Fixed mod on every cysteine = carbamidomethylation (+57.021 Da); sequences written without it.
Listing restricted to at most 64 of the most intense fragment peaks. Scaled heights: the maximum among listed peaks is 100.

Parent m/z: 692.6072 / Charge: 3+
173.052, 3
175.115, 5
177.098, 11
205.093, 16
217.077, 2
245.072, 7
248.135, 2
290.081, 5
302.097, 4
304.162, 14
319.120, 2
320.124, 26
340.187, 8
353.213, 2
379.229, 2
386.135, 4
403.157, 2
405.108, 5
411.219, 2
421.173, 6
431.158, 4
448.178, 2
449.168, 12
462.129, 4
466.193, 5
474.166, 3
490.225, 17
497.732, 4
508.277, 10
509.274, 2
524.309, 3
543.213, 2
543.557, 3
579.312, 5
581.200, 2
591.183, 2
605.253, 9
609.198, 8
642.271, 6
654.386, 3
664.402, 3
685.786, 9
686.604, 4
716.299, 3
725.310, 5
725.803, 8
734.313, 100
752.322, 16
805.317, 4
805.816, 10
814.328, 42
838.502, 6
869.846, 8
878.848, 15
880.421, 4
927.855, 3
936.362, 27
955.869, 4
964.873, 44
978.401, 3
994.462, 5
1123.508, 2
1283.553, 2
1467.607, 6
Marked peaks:
* 304.162 = y2
* 490.225 = y4
* 605.253 = y5
* 752.322 = y6
* 880.421 = y7
* 994.462 = y8
* 497.732 = y8^2
* 1123.508 = y9
* 642.271 = y10^2
* 685.786 = y11^2
* 1467.607 = y12
* 734.313 = y12^2
* 814.328 = y13^2
* 878.848 = y14^2
* 936.362 = y15^2
* 964.873 = y16^2
* 320.124 = b3
* 449.168 = b4
* 609.198 = b5
* 725.310 = y12-18^2
* 725.803 = y12-17^2
* 805.317 = y13-18^2
* 805.816 = y13-17^2
* 869.846 = y14-18^2
* 927.855 = y15-17^2
* 955.869 = y16-18^2
* 431.158 = b4-18
* 591.183 = b5-18
* 421.173 = a4
* 581.200 = a5
* 686.604 = p-18^3
* 290.081 = int EC
* 302.097 = int GDE
* 405.108 = int DEC
* 462.129 = int GDEC
* 474.166 = int ECPS
* 716.299 = int PSCENK
Call: FGDECPSCENKFN(deam)GEER, probability 0.99
Theoretical neutral mass: 2074.7997 Da
Mass error: +0.0 ppm
Bonds covered: 14 of 16
Neutral mass: 2074.800 Da

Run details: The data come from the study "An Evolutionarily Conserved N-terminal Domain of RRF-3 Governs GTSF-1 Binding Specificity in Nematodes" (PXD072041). The study's record names Caenorhabditis briggsae and Pristionchus pacificus. Digestion of the proteins employed trypsin. The mass spectrometer used was Q Exactive Plus, with HCD as the fragmentation method.